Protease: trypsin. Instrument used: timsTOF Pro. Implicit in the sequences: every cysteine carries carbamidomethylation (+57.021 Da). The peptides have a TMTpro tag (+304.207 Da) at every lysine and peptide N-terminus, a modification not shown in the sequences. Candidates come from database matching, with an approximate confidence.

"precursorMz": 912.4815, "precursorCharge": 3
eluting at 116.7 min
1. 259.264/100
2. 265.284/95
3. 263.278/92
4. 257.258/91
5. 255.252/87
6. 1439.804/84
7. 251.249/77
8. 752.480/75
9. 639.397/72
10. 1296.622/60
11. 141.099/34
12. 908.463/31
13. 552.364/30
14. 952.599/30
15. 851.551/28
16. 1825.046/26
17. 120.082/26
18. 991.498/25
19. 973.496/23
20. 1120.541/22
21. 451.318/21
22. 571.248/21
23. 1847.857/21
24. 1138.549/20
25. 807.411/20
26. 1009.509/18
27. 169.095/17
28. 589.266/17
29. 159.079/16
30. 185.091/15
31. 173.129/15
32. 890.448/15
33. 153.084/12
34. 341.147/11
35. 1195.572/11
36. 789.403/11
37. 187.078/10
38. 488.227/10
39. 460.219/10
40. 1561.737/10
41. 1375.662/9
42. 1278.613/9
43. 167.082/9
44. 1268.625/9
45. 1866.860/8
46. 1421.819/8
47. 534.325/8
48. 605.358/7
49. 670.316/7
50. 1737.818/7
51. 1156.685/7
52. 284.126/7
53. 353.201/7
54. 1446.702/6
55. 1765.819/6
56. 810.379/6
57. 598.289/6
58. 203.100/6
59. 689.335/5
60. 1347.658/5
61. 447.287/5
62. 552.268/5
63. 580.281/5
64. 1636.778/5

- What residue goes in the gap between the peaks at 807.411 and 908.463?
  The gap comes to 101.052. The residue that fits is threonine (T), residue mass 101.048.

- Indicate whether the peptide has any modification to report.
  No modifications to list.

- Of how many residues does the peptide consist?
  It has 22 residues.

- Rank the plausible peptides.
  AASADSTTEGTPADGFTVLSTK
How sure: 0.99

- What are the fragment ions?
  120.082 [immonium F], 169.095 [int(PA)], 185.091 [int(TT-H2O)], 203.100 [int(TT)], 341.147 [int(PADG)], 447.287 [b2], 451.318 [y1], 534.325 [b3], 552.364 [y2], 605.358 [b4], 639.397 [y3], 752.480 [y4], 789.403 [b6-H2O], 807.411 [b6], 851.551 [y5], 890.448 [b7-H2O], 908.463 [b7], 952.599 [y6], 991.498 [b8-H2O], 1009.509 [b8], 1120.541 [b9-H2O], 1138.549 [b9], 1156.685 [y8], 1195.572 [b10], 1268.625 [a11], 1278.613 [b11-H2O], 1296.622 [b11], 1375.662 [b12-H2O], 1439.804 [y11], 1446.702 [b13-H2O], 1561.737 [b14-H2O], 1765.819 [b16-H2O], 1866.860 [b17-H2O]

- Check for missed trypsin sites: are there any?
  It has none.

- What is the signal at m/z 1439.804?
  m/z 1439.804 corresponds to y11, i.e. the last 11 residues (PADGFTVLSTK), charge 1+.

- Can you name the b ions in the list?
  b2, b3, b4, b6, b7, b8, b9, b10 and b11.

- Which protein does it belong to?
  Core histone macro-H2A (LOC100771856, A0A9J7JIW9), residues 168 to 189; the same sequence is also encoded elsewhere (other genes: 1).